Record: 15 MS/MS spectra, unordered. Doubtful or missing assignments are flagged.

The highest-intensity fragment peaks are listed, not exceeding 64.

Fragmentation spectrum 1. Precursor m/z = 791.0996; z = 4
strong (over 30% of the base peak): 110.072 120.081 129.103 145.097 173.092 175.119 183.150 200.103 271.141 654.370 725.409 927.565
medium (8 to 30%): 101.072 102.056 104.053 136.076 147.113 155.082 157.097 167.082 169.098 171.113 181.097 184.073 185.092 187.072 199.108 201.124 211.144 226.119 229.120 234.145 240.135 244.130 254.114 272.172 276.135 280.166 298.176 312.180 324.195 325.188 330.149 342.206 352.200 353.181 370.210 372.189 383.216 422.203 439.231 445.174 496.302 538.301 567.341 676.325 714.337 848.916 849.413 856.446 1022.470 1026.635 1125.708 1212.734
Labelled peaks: nothing assigned
Sequences that fit: no confident match

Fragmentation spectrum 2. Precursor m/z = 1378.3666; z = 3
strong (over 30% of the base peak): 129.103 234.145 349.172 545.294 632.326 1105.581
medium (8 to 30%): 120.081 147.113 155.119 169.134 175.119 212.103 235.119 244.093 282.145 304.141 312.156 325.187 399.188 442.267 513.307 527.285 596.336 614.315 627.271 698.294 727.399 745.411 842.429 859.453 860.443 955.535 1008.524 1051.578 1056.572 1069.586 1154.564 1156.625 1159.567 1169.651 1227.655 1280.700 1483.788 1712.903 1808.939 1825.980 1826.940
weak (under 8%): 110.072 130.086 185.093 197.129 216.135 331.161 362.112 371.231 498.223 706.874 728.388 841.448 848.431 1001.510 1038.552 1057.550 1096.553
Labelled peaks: 110.07 (imm. H); 129.10 (y(1)-H2O); 130.09 (y(1)-NH3); 147.11 (y(1)); 169.13 (int(PV-CO)); 185.09 (int(SP)); 197.13 (int(PV)); 216.14 (y(2)-H2O); 234.15 (y(2)); 235.12 (int(PH)); 244.09 (int(NE)); 312.16 (int(PVD)); 325.19 (int(PIN)); 331.16 (y(3)-H2O); 349.17 (y(3)); 362.11 (int(PPS[Phospho])); 371.23 (b(3)); 399.19 (int(SPVD)); 442.27 (b(4)); 513.31 (b(5)); 527.29 (y(5)-H2O); 545.29 (y(5)); 596.34 (b(6)-H2O); 632.33 (y(6)); 706.87 (b(13)++); 727.40 (y(7)-H2O); 728.39 (b(7)); 745.41 (y(7)); 841.45 (y(8)-H2O); 842.43 (b(8)); 848.43 (b(16)-NH3++); 859.45 (y(8)); 860.44 (y(8) iso1); 955.54 (b(9)); 1008.52 (y(20)-H3PO4++); 1038.55 (b(10)-H2O); 1051.58 (y(10)-H2O); 1056.57 (b(10)); 1069.59 (y(10)); 1105.58 (y(22)-H3PO4++); 1154.56 (y(22)++); 1156.63 (y(11)); 1169.65 (b(11)); 1227.66 (y(12)); 1483.79 (b(14)); 1712.90 (b(16)); 1808.94 (b(17)-NH3); 1825.98 (b(17))
Sequences that fit:
* KLEAATNNLTLNEAQTLPPS[Phospho]PHETGVVASPINISPVDSK	70%
* KLEAATNNLTLNEAQTLPPSPHETGVVAS[Phospho]PINISPVDSK	15%
* KLEAATNNLTLNEAQTLPPSPHET[Phospho]GVVASPINISPVDSK	10%
Localization is not certain.

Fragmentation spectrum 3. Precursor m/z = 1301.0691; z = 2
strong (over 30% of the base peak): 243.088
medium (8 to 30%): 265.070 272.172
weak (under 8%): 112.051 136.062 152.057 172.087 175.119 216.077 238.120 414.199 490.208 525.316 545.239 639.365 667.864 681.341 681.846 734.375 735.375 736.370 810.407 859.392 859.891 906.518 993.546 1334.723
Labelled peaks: nothing assigned
Sequences that fit: unknown

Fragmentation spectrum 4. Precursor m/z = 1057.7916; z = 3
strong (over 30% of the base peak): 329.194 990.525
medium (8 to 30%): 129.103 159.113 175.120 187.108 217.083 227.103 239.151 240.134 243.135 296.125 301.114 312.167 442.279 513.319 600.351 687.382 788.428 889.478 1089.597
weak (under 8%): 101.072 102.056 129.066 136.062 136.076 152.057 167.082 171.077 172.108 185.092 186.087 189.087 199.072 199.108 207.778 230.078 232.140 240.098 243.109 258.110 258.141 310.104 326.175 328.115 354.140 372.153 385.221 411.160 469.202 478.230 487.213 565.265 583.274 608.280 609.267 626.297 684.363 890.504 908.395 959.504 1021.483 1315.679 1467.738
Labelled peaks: nothing assigned
Sequences that fit: unassigned

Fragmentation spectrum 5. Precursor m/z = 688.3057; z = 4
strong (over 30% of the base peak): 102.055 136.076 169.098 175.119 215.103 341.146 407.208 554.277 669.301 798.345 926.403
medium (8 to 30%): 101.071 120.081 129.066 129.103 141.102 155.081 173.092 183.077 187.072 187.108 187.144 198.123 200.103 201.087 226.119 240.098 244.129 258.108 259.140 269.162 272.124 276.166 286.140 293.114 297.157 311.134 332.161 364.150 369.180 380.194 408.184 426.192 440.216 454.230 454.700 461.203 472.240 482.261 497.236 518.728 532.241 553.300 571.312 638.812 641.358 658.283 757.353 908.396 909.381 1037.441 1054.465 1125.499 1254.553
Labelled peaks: 101.07 (imm. Q); 102.06 (imm. E); 120.08 (imm. F); 129.07 (int(AG)); 136.08 (imm. Y); 141.10 (int(PA-CO)); 155.08 (int(AT-H2O)); 169.10 (int(PA)); 173.09 (int(AT)); 175.12 (y(1)); 183.08 (int(EA-H2O)); 187.07 (int(DA)); 187.11 (a(2)); 200.10 (int(AQ)); 201.09 (int(EA)); 215.10 (b(2)); 226.12 (int(AAT-H2O)); 240.10 (int(QE-H2O)); 244.13 (int(AAT)); 258.11 (int(QE)); 259.14 (y(2)-NH3); 272.12 (int(AEA)); 276.17 (y(2)); 286.14 (b(3)); 293.11 (int(YE)); 332.16 (int(PAY)); 364.15 (int(AYE)); 407.21 (y(3)); 440.22 (b(5)-H2O); 454.70 (y(7)-H2O++); 461.20 (int(PAYE)); 518.73 (y(8)-H2O++); 532.24 (int(PAYEA)); 553.30 (b(6)-H2O); 554.28 (y(4)); 571.31 (b(6)); 669.30 (y(5)); 798.35 (y(6)); 908.40 (y(7)-H2O); 909.38 (y(7)-NH3); 926.40 (y(7)); 1037.44 (y(8)-NH3); 1054.47 (y(8)); 1125.50 (y(9)); 1254.55 (y(10))
Sequences that fit:
* VDAATLPAYEAGS[Phospho]VAEAQQEDFMTR	80%
* VDAAT[Phospho]LPAYEAGSVAEAQQEDFMTR	15%
Localization is not certain.

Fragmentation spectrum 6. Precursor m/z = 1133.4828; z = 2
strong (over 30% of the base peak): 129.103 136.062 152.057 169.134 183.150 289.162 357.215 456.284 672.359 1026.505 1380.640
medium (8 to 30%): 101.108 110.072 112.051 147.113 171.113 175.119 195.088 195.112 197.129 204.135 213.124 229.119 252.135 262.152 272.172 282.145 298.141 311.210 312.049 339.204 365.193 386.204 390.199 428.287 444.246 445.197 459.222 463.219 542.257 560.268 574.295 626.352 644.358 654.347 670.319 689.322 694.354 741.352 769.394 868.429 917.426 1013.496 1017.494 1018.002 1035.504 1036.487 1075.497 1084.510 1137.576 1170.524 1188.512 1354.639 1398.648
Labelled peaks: nothing assigned
Sequences that fit: unknown

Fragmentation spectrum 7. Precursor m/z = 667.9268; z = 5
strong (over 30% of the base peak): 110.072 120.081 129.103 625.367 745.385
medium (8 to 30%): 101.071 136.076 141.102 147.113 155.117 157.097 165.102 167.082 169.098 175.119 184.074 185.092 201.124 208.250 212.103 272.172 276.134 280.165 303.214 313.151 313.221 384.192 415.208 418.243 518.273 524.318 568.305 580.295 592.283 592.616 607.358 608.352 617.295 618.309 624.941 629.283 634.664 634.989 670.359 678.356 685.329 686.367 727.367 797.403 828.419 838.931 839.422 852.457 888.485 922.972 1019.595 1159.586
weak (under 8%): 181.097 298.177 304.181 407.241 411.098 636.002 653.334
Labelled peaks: nothing assigned
Sequences that fit: not identified

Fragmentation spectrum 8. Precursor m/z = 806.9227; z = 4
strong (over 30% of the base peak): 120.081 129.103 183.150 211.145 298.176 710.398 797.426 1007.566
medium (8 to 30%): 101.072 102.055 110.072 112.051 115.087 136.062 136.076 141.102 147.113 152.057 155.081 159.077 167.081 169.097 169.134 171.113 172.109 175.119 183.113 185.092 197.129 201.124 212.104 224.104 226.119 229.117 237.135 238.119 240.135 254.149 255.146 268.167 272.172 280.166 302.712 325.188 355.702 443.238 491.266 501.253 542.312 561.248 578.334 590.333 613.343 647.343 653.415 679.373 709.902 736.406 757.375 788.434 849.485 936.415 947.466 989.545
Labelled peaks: nothing assigned
Sequences that fit: no peptide assigned

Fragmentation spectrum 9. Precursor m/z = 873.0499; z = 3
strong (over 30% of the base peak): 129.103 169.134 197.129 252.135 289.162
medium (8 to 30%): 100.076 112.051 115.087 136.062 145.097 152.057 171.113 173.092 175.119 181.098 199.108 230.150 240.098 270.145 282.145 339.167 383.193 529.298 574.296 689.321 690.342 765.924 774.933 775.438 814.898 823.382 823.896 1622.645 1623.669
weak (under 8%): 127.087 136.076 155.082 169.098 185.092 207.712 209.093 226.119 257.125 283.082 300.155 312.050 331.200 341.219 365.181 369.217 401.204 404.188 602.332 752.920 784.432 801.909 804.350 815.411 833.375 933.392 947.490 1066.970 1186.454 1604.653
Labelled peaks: nothing assigned
Sequences that fit: unidentified

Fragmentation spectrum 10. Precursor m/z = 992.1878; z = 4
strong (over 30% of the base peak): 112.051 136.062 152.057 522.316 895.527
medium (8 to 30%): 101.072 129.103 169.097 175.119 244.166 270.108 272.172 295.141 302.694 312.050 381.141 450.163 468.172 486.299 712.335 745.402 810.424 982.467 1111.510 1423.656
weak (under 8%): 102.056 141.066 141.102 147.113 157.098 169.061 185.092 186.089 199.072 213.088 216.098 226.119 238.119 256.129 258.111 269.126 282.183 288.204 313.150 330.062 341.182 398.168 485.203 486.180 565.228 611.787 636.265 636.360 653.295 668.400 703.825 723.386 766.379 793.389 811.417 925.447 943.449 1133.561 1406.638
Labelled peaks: nothing assigned
Sequences that fit: no reliable match

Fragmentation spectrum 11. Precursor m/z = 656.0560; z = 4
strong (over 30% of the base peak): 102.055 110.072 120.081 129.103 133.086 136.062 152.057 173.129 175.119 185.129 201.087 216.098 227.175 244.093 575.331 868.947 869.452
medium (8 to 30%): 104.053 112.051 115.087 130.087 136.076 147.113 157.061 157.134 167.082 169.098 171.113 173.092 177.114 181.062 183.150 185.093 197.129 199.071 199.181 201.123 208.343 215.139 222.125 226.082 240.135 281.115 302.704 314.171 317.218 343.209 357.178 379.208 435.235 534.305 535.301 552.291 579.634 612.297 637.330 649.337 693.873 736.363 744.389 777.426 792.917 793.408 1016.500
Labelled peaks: nothing assigned
Sequences that fit: no reliable match

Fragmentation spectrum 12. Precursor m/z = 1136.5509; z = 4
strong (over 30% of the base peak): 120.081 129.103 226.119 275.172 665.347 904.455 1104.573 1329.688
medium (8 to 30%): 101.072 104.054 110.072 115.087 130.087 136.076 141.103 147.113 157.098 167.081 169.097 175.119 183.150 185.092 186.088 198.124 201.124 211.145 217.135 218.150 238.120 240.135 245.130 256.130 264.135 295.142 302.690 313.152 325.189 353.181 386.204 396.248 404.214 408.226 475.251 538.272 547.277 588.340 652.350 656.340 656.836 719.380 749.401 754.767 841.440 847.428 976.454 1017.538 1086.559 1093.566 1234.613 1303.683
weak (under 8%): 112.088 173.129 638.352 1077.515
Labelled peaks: nothing assigned
Sequences that fit: unassigned

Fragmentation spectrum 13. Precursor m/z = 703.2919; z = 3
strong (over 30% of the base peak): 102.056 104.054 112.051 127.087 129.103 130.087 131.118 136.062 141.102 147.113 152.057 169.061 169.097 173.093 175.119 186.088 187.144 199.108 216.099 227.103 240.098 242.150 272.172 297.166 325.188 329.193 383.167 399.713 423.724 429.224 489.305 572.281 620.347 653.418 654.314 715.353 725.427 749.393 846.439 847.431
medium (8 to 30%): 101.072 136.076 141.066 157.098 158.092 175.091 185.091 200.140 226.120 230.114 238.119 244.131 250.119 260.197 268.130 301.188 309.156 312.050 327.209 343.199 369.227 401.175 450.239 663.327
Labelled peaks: nothing assigned
Sequences that fit: unidentified

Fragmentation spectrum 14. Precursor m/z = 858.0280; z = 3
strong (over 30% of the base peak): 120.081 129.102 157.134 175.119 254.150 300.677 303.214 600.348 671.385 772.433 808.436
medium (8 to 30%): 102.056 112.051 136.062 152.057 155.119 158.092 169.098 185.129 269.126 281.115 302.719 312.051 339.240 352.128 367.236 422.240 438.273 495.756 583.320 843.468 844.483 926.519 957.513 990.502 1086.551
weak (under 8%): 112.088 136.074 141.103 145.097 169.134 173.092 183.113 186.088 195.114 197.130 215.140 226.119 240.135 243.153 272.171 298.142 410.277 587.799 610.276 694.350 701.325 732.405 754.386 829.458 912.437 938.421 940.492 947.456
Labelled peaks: 102.06 (imm. E); 112.09 (imm. R-NH3); 141.10 (int(AP-CO)); 145.10 (int(AT-CO)); 157.13 (a(2)); 158.09 (y(1)-NH3); 169.10 (int(AP)); 173.09 (int(AT)); 175.12 (y(1)); 185.13 (b(2)); 186.09 (int(NA)); 240.14 (int(APA)); 254.15 (b(3)-H3PO4); 298.14 (int(PAE)); 300.68 (y(5)++); 303.21 (y(2)); 352.13 (b(3)); 367.24 (b(4)-H3PO4); 422.24 (y(8)++); 438.27 (b(5)-H3PO4); 583.32 (y(5)-NH3); 600.35 (y(5)); 671.39 (y(6)); 772.43 (y(7)); 843.47 (y(8)); 844.48 (y(8) iso1); 940.49 (y(9)-NH3); 957.51 (y(9)); 1086.55 (y(10))
Sequences that fit:
* ALS[Phospho]LAS[Phospho]TKGGSS[Phospho]DAENATAPAEKR	25%
* ALS[Phospho]LASTKGGS[Phospho]S[Phospho]DAENATAPAEKR	20%
* ALS[Phospho]LAST[Phospho]KGGSS[Phospho]DAENATAPAEKR	20%
* ALS[Phospho]LAS[Phospho]TKGGS[Phospho]SDAENATAPAEKR	15%
Localization is not certain.

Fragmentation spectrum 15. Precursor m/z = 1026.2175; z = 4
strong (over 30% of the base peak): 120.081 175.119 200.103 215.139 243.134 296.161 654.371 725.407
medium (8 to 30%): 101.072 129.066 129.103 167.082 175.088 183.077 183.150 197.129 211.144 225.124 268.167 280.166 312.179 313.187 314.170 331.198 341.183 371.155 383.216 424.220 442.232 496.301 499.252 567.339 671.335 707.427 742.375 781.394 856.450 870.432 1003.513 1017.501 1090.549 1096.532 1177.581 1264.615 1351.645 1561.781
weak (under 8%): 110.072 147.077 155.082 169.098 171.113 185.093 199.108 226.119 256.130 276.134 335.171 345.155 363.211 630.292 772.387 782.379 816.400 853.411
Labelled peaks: nothing assigned
Sequences that fit: no peptide assigned

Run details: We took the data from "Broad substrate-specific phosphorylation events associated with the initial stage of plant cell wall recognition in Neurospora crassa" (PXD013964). This one is from Neurospora crassa. Instrument used: Q Exactive.